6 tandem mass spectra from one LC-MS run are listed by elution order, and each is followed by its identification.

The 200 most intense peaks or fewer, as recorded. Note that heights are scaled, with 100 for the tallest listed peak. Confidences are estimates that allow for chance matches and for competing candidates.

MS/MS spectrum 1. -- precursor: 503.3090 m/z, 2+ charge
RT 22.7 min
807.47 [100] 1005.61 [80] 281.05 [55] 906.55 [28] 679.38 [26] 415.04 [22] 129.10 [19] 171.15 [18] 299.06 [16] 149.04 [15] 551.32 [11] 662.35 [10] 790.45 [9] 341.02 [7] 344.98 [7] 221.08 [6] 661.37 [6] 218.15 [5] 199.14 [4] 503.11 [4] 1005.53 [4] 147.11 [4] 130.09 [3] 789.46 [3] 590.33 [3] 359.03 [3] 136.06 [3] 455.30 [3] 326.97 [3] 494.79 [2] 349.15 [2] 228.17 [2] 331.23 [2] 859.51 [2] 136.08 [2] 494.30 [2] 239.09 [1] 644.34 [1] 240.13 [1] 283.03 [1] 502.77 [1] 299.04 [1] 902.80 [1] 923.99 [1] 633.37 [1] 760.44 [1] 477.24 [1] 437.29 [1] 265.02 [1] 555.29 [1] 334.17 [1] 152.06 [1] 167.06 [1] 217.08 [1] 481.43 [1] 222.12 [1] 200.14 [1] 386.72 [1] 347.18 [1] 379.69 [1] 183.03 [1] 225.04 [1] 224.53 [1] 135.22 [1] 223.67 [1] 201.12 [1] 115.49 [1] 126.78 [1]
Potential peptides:
1. VVKQGYLAK 99%
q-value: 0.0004
Precursor neutral mass: 1004.603 Da
Peak labels:
mz,ion
807.47,y7
1005.61,p
906.55,y8
679.38,y6
129.10,y1-H2O
171.15,a2
551.32,y5
662.35,y6-NH3
218.15,y2
199.14,b2
147.11,y1
130.09,y1-NH3
455.30,b4
494.79,p-NH3^2
349.15,int. QGY
228.17,int. VK
331.23,y3
859.51,b8
136.08,imm Y
494.30,y4
477.24,int. KQGY
437.29,b4-H2O
334.17,int. GYL
200.14,y2-H2O
201.12,y2-NH3

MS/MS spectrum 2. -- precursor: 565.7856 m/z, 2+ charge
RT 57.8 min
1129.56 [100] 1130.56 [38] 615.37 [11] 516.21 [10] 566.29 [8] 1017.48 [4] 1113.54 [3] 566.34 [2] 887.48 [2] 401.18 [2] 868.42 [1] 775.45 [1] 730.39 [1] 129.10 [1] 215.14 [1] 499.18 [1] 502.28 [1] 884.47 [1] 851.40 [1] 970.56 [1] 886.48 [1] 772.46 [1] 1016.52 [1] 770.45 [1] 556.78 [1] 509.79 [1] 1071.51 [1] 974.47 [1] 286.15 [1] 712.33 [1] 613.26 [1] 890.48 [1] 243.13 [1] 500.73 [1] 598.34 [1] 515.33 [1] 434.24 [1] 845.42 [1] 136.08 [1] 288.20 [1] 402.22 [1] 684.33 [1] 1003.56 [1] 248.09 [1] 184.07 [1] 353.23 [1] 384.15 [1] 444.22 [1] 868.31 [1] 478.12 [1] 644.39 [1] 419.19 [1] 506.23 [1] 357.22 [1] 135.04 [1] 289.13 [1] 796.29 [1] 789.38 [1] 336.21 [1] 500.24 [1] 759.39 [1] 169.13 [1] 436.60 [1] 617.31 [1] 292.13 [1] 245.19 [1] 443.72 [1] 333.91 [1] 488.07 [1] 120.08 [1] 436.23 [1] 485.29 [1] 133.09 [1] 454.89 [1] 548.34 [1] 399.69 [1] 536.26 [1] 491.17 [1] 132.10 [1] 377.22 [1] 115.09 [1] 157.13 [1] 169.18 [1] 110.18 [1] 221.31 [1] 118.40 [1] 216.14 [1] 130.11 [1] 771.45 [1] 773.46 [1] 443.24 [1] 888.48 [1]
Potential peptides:
1. REDDPVRML 90%
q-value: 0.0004
Precursor neutral mass: 1129.557 Da
Peak labels:
mz,ion
1130.56,p
615.37,y5
516.21,b4
401.18,b3
868.42,b7
730.39,y6
499.18,b4-NH3
851.40,b7-NH3
556.78,p-H2O^2
974.47,y8
286.15,b2
712.33,b6
613.26,b5
598.34,y5-NH3
845.42,y7
402.22,y3-NH3
684.33,a6
384.15,b3-NH3
500.24,b8^2
132.10,y1

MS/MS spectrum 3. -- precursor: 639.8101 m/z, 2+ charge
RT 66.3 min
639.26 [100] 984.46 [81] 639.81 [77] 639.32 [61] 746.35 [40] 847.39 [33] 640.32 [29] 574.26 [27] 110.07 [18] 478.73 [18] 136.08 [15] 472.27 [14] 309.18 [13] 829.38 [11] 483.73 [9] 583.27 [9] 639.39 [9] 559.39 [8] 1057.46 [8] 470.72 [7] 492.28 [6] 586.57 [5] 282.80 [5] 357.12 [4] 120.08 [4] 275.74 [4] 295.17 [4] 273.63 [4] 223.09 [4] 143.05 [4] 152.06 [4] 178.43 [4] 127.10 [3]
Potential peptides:
1. REPFTDTHYL 90%
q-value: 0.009
Precursor neutral mass: 1277.606 Da
Peak labels:
mz,ion
984.46,b8
639.81,p^2
746.35,b6
847.39,b7
574.26,b9^2
110.07,imm H
136.08,imm Y
829.38,b7-H2O
483.73,b8-H2O^2
120.08,imm F
295.17,y2

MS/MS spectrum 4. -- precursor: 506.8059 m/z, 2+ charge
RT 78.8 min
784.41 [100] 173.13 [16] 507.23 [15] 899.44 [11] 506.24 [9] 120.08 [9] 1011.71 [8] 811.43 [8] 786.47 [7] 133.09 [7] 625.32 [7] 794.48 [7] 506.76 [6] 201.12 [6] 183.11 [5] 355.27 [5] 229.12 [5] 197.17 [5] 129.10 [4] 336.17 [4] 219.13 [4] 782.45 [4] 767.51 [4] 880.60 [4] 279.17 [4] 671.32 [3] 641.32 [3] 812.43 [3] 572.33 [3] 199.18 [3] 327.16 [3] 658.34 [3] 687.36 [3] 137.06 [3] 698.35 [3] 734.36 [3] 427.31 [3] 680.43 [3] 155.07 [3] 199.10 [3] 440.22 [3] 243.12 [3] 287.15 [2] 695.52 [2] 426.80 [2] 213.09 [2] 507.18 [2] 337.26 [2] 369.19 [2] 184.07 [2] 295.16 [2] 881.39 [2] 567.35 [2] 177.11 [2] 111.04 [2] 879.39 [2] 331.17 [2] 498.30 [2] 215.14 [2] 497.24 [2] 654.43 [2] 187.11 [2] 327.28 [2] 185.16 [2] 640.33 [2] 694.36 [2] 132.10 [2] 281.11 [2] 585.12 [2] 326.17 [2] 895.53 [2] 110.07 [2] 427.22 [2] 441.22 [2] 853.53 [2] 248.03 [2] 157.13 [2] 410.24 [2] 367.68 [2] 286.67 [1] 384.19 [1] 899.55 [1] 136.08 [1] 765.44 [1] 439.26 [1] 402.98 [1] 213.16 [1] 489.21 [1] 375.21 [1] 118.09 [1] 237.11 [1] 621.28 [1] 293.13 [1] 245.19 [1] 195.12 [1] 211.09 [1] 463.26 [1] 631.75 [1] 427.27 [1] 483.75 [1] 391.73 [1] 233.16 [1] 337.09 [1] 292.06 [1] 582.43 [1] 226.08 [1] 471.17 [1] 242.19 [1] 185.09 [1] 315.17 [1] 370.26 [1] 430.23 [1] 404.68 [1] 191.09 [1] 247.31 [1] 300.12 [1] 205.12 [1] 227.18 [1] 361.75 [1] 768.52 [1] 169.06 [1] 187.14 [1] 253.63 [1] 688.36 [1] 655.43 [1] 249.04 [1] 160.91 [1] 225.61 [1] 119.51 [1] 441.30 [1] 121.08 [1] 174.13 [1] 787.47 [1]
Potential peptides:
1. KILPDLNTV 90%
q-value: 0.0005
Precursor neutral mass: 1011.597 Da
Peak labels:
mz,ion
794.48,b7
201.12,y2-H2O
355.27,b3
219.13,y2
641.32,y6-NH3
658.34,y6
680.43,b6
337.26,b3-H2O
567.35,b5
327.28,a3
640.33,y6-H2O
895.53,b8
439.26,b8-H2O^2
118.09,y1
242.19,b2
315.17,y3-H2O

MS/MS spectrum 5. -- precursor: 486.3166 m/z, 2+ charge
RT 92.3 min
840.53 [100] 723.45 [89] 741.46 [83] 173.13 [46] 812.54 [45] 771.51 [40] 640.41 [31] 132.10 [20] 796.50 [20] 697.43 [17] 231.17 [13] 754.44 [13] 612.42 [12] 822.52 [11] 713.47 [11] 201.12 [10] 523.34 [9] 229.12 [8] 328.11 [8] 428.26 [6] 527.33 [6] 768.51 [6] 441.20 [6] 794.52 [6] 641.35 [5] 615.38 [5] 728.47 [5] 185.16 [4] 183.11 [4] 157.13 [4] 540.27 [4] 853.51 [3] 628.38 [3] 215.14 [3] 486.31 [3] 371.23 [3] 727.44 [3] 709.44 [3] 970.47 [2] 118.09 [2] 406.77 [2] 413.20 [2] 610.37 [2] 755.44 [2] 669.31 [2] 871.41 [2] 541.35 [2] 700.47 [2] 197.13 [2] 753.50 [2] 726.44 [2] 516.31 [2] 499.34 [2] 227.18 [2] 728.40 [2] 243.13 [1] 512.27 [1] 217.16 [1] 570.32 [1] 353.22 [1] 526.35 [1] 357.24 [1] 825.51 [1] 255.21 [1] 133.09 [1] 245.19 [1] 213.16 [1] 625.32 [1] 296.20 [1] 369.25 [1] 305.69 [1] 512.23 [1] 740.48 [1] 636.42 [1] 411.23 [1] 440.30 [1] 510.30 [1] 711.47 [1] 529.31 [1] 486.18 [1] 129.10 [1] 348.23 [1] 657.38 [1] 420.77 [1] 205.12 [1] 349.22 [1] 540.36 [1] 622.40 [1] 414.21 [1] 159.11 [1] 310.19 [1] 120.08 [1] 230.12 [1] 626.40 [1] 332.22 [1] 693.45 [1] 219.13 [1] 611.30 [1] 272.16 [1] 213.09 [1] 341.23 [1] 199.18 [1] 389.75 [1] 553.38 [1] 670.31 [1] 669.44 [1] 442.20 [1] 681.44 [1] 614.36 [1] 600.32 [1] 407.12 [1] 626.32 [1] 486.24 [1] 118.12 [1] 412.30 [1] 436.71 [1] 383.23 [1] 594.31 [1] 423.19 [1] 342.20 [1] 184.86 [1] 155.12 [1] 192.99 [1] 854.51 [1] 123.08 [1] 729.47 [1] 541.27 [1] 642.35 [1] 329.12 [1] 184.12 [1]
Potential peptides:
1. SIARVLTVI 99%
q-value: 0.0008
Precursor neutral mass: 970.619 Da
Peak labels:
mz,ion
840.53,b8
723.45,b7-H2O
741.46,b7
173.13,a2
812.54,a8
771.51,y7
640.41,b6
132.10,y1
231.17,y2
612.42,a6
822.52,b8-H2O
713.47,a7
201.12,b2
428.26,b4
527.33,b5
183.11,b2-H2O
215.14,int. LT
371.23,b7^2
700.47,y6
197.13,int. LT-H2O
753.50,y7-H2O
499.34,a5
213.16,y2-H2O
411.23,b4-NH3
440.30,int. IARV
510.30,b5-NH3
420.77,b8^2
622.40,b6-H2O
332.22,y3
272.16,b3
341.23,int. IAR
184.12,b2-H2O 13C

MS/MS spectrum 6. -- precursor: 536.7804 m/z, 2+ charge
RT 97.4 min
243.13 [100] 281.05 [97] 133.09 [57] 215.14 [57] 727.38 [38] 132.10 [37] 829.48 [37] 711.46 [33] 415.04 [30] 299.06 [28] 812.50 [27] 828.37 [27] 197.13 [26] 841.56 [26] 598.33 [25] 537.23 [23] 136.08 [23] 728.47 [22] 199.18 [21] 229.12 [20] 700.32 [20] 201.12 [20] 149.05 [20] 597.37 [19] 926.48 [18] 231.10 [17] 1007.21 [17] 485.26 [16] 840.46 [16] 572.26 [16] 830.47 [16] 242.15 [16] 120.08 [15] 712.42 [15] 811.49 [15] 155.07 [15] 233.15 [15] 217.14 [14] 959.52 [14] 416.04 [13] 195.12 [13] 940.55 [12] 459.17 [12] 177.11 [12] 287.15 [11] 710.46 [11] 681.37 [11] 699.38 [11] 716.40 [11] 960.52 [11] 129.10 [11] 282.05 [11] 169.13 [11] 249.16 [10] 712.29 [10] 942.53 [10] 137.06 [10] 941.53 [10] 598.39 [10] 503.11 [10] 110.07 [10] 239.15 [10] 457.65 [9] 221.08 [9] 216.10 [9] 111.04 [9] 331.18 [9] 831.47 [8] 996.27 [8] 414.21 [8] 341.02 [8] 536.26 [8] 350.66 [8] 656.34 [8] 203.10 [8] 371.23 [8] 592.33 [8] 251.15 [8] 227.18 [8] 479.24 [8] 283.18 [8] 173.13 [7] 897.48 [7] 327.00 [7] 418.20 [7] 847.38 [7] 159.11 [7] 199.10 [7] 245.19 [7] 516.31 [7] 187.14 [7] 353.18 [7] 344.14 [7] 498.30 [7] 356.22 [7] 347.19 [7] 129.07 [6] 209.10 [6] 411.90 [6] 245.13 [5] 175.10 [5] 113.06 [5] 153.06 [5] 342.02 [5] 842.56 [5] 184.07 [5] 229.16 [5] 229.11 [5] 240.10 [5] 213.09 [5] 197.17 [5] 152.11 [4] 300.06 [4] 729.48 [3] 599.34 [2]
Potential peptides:
1. VEDDIQQLL 90%
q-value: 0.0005
Precursor neutral mass: 1071.546 Da
Peak labels:
mz,ion
132.10,y1
828.37,b7
229.12,b2
700.32,b6
201.12,a2
572.26,b5
459.17,b4
227.18,y2-H2O
245.19,y2
344.14,b3
356.22,y3-NH3

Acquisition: Organism(s): Homo sapiens. Sample details: material: primary tumor tissue (colon); clinical group: colorectal adenocarcinoma; extract: HLA class I peptides (W6/32 immunoprecipitation). Proteolytic digestion was not part of the sample preparation. Instrument used: Orbitrap Ascend.